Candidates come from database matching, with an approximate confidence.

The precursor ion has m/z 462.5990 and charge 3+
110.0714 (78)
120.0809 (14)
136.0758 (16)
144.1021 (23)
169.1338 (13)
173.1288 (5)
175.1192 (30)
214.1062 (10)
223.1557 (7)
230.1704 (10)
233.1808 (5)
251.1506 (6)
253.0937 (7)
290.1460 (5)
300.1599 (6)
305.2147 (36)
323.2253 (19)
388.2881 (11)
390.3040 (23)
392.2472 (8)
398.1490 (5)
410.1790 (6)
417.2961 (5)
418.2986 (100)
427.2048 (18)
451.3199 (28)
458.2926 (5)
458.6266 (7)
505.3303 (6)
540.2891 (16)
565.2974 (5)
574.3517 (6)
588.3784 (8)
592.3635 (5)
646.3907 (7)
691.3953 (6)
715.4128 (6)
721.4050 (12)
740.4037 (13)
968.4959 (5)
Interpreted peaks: y1 = 175.1192, y2 = 290.1460, y3 = 427.2048, y3^2 = 214.1062, y4 = 540.2891, y6 = 740.4037, y8 = 968.4959, b1 = 418.2986, b3 = 646.3907, y3-NH3 = 410.1790, b4-H2O = 715.4128, a1 = 390.3040, internal LH-CO = 223.1557, internal LH = 251.1506, internal HD = 253.0937, H immonium = 110.0714, tag ion = 305.2147
Matches: {"(+304.21)-LPMSLLHDR": "99%"}
Formula: C55[13C]7H105N15[15N]2O16S
Theoretical neutral mass: 1384.7821 Da
Mass error: -5.0 ppm
Intensity explained: 62%
Bond coverage: 6 of 8
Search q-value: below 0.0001
From protein: Nucleolar GTP-binding protein 2 (GNL2, Q13823)
Residues: 116-124
Organism: Homo sapiens
Neutral mass: 1384.775 Da
Stretches of unproven order: P2-M3, S4-L5

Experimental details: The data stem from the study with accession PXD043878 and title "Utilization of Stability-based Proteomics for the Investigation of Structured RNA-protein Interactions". The sample was obtained from Homo sapiens. Conditions of this sample: strain: LNCaP; material: nuclear lysate. Enzyme used for proteolysis: trypsin. These are HCD spectra acquired on Orbitrap Exploris 480.